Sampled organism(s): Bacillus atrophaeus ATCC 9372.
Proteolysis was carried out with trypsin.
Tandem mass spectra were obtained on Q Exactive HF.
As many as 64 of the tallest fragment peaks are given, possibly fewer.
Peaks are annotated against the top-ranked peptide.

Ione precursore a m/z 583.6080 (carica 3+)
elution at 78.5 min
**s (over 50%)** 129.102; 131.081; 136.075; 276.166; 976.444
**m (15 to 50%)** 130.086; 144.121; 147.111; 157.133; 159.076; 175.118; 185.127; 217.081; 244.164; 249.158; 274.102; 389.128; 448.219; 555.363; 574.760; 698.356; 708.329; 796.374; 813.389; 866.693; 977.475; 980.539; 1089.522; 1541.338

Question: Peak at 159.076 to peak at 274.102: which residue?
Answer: The gap amounts to 115.026; the matching residue is aspartate (D) at residue mass 115.027.

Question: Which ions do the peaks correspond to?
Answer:
y1 +R: 175.12
y2 +T: 276.17
y6: 698.36
y7 +D: 813.39
y8 +Y: 976.44
y9 +L: 1089.52
b2 +SA: 159.08
b3 +D: 274.10
a2: 131.08
internal DT: 217.08
internal DTGD: 389.13
immonium Y: 136.08

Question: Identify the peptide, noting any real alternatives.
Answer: SADTGDILYDHLGDTR
Confidence in the match: 99%

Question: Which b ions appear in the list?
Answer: b2 and b3.

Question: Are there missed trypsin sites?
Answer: Missed sites: 0.

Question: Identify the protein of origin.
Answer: D-alanyl-D-alanine carboxypeptidase (BATR1942_07230, A0ABM5LWW3), residues 64 to 79.

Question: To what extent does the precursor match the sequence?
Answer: The m/z should be 583.6077 in theory, so the error is +0.5 ppm.